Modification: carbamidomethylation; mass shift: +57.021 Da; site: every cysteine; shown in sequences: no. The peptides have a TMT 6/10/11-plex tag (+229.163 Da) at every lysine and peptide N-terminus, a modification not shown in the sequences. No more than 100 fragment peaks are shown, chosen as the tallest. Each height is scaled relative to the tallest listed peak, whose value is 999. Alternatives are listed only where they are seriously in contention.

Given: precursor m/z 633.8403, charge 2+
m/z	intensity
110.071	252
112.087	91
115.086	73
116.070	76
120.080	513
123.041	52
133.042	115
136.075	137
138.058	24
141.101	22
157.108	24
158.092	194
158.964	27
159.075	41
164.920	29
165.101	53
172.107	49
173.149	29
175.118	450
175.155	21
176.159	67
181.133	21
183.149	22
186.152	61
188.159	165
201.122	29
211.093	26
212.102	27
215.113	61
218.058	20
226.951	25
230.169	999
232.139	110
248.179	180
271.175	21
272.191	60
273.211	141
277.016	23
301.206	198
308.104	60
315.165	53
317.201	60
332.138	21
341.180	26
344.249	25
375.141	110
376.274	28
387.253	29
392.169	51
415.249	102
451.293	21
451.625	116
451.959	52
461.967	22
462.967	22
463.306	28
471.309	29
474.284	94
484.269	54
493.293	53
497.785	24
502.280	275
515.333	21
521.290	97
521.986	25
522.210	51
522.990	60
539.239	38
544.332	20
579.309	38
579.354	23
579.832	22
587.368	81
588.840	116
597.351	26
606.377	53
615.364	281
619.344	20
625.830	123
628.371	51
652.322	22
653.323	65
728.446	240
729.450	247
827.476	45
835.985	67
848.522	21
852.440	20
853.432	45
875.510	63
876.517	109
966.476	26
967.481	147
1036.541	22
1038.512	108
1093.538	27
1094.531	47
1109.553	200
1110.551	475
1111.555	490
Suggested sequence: ANSILFCGR
Match confidence: firm, 99%
Next best: n/a
PTMs: only the fixed ones
Theoretical neutral mass: 1265.6753 Da
Share of listed intensity explained: 47%
Bonds covered: 8 of 8
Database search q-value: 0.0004
Source protein: Leukocyte elastase inhibitor (Serpinb9, O08797)
Residues: 362-370
Organism: Mus musculus
Measured neutral mass: 1265.666 Da
Order not shown by the fragments: none
Identified fragments: tag ion (230.169); F immonium (120.080); y(1) (175.118); b(4) (615.364); b(3) (502.280); b(5) (728.446); b(1) (301.206); y(1)-NH3 (158.092); a(1) (273.211); C(cam) immonium (133.042); y(2) (232.139); y(3)-NH3 (375.141); b(2) (415.249); a(3) (474.284); R-NH3 immonium (112.087); a(4) (587.368); b(6) (875.510); y(2)-NH3 (215.113); b(3)-H2O (484.269); internal NSI (315.165); y(4)-NH3 (522.210); y(3) (392.169); y(4) (539.239); a(2) (387.253); y(8) (966.476); b(4)-H2O (597.351); y(1)-H2O (157.108); y(5) (652.322); y(7) (852.440)

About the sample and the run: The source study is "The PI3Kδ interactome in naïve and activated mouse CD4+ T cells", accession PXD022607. organism=Mus musculus. Sample details: material: CD4+ T cell blasts; extract: streptavidin affinity purification; mixed: p110δ-AviTag vs control pull-down, unstimulated vs TCR-stimulated. Protease for the digest: trypsin. Instrument: Q Exactive Plus; fragmentation: HCD.